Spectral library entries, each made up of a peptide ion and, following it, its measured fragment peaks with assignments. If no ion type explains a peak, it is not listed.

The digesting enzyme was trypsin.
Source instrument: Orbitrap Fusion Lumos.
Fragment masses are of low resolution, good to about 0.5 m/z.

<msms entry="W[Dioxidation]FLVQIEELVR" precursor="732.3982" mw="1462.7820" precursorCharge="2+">
<mz_array>886.5 366.2 985.6 338.2 758.4 1098.7 479.2 645.3 451.2 869.5 868.5 175.1 516.4 120.1 191.1 349.1 462.2 387.3 274.2 434.7 986.5 370.3 578.3 887.6 1245.9 759.3 1099.6</mz_array>
<intensity_array>100 94 82 61 43 41 38 29 17 15 15 15 13 12 10 10 9 8 7 6 5 5 5 4 4 4 4</intensity_array>
<annotation>"y7" "b2" "y8" "a2" "y6" "y9" "b3" "y5" "a3" "y7-17" "y7-18" "y1" "y4" "Imm-F" "a1" "b2-17" "b3-17" "y3" "y2" "y7-18^2" "y8 13C" "y3-17" "b4" "y7 13C" "y10" "y6 13C" "y9 13C"</annotation>
</msms>
P(correct): 90%